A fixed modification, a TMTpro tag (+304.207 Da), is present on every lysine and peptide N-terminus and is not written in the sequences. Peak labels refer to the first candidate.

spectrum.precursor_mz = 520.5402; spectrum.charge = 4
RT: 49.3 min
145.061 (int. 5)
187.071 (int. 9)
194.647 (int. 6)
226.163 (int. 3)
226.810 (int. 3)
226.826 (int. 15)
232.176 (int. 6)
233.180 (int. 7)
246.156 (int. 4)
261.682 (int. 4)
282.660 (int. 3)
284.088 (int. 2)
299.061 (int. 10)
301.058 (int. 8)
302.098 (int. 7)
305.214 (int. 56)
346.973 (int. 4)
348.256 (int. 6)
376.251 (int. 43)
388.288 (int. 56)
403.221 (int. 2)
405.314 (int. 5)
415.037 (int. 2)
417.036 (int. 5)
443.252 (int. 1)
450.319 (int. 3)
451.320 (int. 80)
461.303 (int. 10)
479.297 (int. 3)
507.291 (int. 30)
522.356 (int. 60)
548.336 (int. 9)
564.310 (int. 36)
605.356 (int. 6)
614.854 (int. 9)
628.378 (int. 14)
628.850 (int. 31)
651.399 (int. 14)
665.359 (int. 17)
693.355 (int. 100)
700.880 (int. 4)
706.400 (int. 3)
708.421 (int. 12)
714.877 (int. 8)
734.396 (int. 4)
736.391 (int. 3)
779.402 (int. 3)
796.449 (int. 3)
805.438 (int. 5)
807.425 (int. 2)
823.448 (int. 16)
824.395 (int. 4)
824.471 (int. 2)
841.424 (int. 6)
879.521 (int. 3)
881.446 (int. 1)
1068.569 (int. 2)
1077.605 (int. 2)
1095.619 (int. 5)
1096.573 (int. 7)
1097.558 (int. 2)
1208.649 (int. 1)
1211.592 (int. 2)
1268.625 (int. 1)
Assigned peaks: 451.32 (y1 +K), 226.16 (y1 2+), 522.36 (y2 +A), 261.68 (y2 2+), 651.40 (y3 +E), 708.42 (y4 +G), 823.45 (y5 +N[+0.9840]), 628.38 (y6 2+ +K), 376.25 (b1 +A), 507.29 (b2 +M), 564.31 (b3 +G), 693.36 (b4 +E), 824.40 (b5 +M), 628.85 (b6 2+ +K), 714.88 (b8 2+ +N[+0.9840]G), 779.40 (b9 2+ +E), 805.44 (y5-H2O), 403.22 (y5-H2O 2+), 348.26 (a1), 479.30 (a2), 665.36 (a4), 187.07 (int GE), 284.09 (int N[+0.9840]GE-H2O), 302.10 (int N[+0.9840]GE), 548.34 (int KN[+0.9840]), 605.36 (int KN[+0.9840]G), 734.40 (int KN[+0.9840]GE), 305.21 (tag ion)
Top candidate: AMGEMKN[+0.9840]GEAK 99%
Modified residues: deamidation on N7 | Formula: C70[13C]21H154N16[15N]6O27S2 | Monoisotopic mass: 2078.1322 Da | Observed mass: 2078.132 Da | Order not fixed by the main ion series: none

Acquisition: Proteins were subjected to digestion with trypsin. Recorded on Orbitrap Fusion Lumos.